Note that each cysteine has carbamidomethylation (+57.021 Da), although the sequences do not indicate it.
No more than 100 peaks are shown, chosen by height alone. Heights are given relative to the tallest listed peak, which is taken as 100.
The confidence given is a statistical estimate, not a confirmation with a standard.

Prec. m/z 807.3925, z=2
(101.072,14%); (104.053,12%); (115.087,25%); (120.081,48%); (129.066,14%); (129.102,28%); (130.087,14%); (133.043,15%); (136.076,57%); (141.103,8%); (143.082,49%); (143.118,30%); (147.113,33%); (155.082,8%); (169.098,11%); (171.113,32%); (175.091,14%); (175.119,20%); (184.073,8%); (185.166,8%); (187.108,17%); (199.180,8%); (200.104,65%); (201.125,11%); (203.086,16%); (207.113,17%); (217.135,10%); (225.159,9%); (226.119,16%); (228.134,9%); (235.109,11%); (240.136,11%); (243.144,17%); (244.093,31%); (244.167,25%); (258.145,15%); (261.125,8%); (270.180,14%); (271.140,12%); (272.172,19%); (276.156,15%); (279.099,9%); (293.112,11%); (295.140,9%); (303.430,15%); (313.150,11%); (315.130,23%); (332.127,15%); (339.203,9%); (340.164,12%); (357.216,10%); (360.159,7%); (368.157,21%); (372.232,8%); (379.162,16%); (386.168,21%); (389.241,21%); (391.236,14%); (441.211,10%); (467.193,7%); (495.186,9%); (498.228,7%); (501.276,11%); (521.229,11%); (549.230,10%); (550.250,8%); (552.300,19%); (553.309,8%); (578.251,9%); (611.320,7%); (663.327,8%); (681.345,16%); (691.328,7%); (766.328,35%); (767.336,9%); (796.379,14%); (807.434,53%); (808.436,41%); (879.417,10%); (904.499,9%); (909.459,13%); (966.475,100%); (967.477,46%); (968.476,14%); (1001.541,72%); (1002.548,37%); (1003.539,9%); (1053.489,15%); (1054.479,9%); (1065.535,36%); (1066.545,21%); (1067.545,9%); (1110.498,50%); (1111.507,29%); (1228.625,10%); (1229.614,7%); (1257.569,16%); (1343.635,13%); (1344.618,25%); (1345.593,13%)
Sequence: GIVSFGSSLGCNYPR
Confidence: very strong
PTMs: only the fixed ones | Formula: C70H108N20O22S | Error: +2.3 ppm | Matched intensity: 26% | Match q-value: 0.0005 | Protein match: Chymotrypsin-like elastase family member 2A (Cela2a, P05208) | Precursor neutral mass: 1612.770 Da | Order not fixed by the main ion series: G1-I2, G10-Y13
Annotation: 175.119 y1, 272.172 y2, 766.328 y6, 879.417 y7, 1053.489 y9, 1110.498 y10, 1257.569 y11, 1344.618 y12, 171.113 b2, 270.180 b3, 357.216 b4, 339.203 b4-18, 143.118 a2, 240.136 int SLG-18, 258.145 int SLG, 379.162 int SFGS, 120.081 imm. F, 133.043 imm. C(cam), 136.076 imm. Y, 767.336 y6 13C, 1111.507 y10 13C

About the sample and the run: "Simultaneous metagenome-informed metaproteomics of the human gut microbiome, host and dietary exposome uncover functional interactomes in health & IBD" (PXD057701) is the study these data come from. Species listed for the study: Homo sapiens and Mus musculus. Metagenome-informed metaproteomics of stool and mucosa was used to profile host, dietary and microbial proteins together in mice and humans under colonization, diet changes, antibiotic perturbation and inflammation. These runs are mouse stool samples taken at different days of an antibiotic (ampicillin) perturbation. The protein sample was treated with trypsin for digestion. Fragmentation | HCD.